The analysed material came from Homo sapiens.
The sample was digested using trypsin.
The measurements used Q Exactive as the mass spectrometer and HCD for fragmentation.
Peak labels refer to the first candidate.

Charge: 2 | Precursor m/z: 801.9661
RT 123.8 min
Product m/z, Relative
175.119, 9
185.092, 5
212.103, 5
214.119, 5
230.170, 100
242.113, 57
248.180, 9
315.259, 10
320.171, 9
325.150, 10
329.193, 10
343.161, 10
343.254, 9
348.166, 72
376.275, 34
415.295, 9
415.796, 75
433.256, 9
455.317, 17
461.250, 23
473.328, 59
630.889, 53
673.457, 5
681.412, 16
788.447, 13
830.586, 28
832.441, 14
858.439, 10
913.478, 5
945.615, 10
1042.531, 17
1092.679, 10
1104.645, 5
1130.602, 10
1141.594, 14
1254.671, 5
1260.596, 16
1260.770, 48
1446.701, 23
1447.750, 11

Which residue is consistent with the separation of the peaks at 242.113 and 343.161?
Delta = 101.048; match: threonine (T) (residue mass 101.048).

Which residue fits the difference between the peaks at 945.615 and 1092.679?
The spacing of 147.064 matches phenylalanine (F), whose residue mass is 147.068.

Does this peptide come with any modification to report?
Yes, specifically acetylation on the N-terminus, a TMT 6/10/11-plex tag on K8 and a TMT 6/10/11-plex tag on K10.

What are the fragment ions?
230.170 [whole tag], 473.328 [y2], 242.113 [b2], 630.889 [y7 2+], 1260.770 [y7], 376.275 [y1], 830.586 [y3], 455.317 [y2-H2O], 681.412 [y8 2+], 788.447 [int(PAFDK(tmt))], 945.615 [y4], 325.150 [b3-H2O], 1092.679 [y5], 1130.602 [b8], 343.161 [b3], 214.119 [a2]

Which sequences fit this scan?
(ac)-AQTPAFDK(tmt)PK(tmt) (prob. 99%)

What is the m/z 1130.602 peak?
The peak at m/z 1130.602 belongs to b8, i.e. the first 8 residues (AQTPAFDK), charge 1+.

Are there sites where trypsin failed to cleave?
There are none.

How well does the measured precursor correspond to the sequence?
The expected m/z is 801.9664, making the error -0.4 ppm.